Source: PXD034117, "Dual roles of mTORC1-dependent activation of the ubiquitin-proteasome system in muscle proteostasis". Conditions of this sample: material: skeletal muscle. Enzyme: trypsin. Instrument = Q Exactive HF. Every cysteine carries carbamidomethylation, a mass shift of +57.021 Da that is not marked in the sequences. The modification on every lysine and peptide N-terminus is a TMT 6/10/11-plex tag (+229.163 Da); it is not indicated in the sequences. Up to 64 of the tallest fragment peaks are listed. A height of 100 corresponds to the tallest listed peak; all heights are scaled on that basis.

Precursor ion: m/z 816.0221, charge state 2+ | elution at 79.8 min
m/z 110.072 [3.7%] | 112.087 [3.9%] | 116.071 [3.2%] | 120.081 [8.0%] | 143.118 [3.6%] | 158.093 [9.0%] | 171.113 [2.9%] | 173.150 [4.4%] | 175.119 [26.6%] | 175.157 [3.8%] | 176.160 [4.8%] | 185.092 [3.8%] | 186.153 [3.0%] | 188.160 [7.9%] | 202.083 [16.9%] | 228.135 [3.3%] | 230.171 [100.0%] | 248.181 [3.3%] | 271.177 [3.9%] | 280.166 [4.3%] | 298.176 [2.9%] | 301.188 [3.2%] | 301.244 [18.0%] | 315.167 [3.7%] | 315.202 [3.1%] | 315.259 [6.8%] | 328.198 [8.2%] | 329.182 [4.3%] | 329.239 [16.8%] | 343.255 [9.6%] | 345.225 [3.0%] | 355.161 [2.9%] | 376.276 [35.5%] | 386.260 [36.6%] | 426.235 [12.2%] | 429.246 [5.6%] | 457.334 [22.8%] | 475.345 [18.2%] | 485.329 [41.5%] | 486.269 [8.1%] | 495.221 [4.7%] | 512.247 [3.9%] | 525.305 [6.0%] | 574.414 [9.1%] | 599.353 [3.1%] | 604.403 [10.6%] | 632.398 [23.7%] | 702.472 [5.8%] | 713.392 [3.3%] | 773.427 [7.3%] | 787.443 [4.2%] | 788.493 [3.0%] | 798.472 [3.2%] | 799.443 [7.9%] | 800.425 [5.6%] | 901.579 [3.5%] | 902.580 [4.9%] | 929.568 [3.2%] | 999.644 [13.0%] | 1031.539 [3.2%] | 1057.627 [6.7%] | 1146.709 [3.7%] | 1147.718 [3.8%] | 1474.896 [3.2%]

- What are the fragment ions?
  230.171 is tag ion; 485.329 is b3; 386.260 is b2; 376.276 is y1; 632.398 is b4; 457.334 is a3; 475.345 is y2; 301.244 is a1; 329.239 is b1; 999.644 is y7; 426.235 is int(PSLQ); 604.403 is a4; 574.414 is y3; 120.081 is imm. F; 1057.627 is b8; 525.305 is int(PSLQV); 702.472 is y4; 902.580 is y6; 329.182 is int(SLQ); 280.166 is int(PSL-H2O); 185.092 is int(PS); 1147.718 is y8 isotope; 1146.709 is y8; 228.135 is int(QV); 929.568 is b7; 798.472 is b6-H2O; 298.176 is int(PSL)

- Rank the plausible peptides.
  VGVFPSLQVVK (prob. 0.99)

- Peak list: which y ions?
  y1, y2, y3, y4, y6, y7 and y8.

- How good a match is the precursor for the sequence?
  Error +4.5 ppm vs. calculated m/z 816.0185.

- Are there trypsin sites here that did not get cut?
  None were missed.